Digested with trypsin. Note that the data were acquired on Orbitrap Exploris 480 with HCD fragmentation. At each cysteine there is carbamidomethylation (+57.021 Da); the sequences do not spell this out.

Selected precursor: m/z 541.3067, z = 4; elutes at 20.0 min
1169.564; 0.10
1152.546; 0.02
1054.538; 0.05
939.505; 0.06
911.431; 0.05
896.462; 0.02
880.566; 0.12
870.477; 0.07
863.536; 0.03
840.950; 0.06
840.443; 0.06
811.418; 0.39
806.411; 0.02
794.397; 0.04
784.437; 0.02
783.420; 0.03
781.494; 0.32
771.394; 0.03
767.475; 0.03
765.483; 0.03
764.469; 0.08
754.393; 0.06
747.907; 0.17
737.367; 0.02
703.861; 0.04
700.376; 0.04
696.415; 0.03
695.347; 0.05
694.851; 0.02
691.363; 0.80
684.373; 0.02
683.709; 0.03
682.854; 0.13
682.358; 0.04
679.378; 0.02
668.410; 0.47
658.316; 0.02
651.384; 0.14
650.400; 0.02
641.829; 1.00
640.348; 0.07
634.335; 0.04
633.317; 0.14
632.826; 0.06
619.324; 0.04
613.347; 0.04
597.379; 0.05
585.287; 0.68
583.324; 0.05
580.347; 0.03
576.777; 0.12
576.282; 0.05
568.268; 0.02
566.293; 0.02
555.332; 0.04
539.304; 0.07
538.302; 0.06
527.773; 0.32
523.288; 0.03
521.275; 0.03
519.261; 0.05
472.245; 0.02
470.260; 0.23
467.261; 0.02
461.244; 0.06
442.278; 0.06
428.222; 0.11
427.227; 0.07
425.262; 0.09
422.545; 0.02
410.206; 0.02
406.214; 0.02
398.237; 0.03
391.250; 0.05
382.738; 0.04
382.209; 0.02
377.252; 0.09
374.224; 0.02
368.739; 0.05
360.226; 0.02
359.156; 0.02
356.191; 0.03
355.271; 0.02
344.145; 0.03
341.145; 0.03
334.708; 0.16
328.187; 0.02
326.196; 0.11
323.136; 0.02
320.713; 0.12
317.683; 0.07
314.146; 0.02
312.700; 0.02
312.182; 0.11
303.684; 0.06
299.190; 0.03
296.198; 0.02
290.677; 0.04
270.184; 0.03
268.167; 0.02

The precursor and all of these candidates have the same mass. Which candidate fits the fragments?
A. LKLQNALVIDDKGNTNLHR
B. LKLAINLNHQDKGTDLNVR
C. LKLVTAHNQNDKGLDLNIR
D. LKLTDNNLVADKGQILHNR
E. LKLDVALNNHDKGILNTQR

Chosen: A (LKLQNALVIDDKGNTNLHR).

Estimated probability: 99%
Fragment ions:
290.677: b5-NH3^2
299.190: b5^2
312.182: y2
314.146: int(QNA)
326.196: b6-NH3^2
328.187: int(VID)
334.708: b6^2
344.145: int(IDD)
355.271: b3
356.191: int(LQN)
359.156: int(DDK)
382.738: b7-NH3^2
391.250: b7^2
406.214: y7^2
425.262: y3
427.227: int(LQNA)
428.222: y11^3
461.244: y12^3
470.260: y8^2
519.261: y9-NH3^2
527.773: y9^2
539.304: y4
576.282: y10-H2O^2
576.777: y10-NH3^2
580.347: b5-NH3
585.287: y10^2
597.379: b5
632.826: y11-H2O^2
633.317: y11-NH3^2
640.348: y5
641.829: y11^2
650.400: b6-H2O
651.384: b6-NH3
668.410: b6
682.358: y12-H2O^2
682.854: y12-NH3^2
683.709: y18^3
691.363: y12^2
737.367: y6-NH3
747.907: y13^2
754.393: y6
764.469: b7-NH3
781.494: b7
783.420: y14^2
794.397: y7-NH3
811.418: y7
840.443: y15^2
840.950: y15^2 M+1
863.536: b8-NH3
880.566: b8
939.505: y8
1054.538: y9
1152.546: y10-NH3
1169.564: y10